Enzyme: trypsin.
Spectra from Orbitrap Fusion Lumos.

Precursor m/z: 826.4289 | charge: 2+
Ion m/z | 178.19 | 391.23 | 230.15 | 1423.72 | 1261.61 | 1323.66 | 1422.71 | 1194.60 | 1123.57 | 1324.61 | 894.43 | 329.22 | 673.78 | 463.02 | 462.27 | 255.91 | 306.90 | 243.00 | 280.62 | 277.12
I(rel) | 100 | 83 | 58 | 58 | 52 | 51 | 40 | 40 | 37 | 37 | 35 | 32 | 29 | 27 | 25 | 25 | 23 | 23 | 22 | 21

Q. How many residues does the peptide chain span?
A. The peptide has 15 residues.

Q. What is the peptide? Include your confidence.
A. {"TKVEATKN[Deamidated]ETSAPFK": "good, 90%"}

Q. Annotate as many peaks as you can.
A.
b2	230.15
b3	329.22
y3	391.23
y4	462.27
y8	894.43
y10	1123.57
y11	1194.60
b12	1261.61
y12	1323.66
y13	1422.71
y13 iso1	1423.72